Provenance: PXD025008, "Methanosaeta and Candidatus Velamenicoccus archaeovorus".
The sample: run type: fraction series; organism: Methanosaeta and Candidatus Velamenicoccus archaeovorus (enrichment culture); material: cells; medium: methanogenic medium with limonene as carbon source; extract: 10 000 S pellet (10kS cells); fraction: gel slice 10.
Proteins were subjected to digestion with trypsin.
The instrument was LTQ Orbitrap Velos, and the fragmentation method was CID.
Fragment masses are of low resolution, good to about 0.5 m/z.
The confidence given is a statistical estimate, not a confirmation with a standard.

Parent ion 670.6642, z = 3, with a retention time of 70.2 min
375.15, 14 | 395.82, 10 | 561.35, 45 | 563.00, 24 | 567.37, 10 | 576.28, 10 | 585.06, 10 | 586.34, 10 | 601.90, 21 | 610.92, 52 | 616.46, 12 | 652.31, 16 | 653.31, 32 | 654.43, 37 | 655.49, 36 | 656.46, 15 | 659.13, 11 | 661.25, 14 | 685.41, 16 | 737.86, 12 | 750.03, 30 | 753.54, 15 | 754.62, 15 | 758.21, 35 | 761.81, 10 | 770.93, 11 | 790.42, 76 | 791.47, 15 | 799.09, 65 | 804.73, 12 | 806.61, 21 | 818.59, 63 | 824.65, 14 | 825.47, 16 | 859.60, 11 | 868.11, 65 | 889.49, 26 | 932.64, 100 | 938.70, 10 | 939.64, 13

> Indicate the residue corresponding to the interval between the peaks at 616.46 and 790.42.
Observed difference: 173.96. Matching residue: cysteine (C) with propionamide. Residue mass: 174.05.

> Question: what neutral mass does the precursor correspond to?
Neutral mass: 2008.971 Da; formula: (m/z − 1.00728) × 3.

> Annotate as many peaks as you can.
y3 at 375.15, y5 at 616.46, y6 at 790.42, y6^2+ at 395.82, y7 at 889.49, y9^2+ at 576.28, y11^2+ at 685.41, b10^2+ at 561.35, b11^2+ at 610.92, b13^2+ at 761.81, b14^2+ at 818.59, b15^2+ at 868.11, b16^2+ at 932.64, b11-H2O^2+ at 601.90, y6 isotope at 791.47

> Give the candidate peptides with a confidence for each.
TYHAAPFADFVC(pam)QIVEK
Estimated confidence: 99%

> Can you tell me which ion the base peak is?
The identity of the m/z 932.64 peak is b16^2+: the first 16 residues (TYHAAPFADFVCQIVE), charge 2+.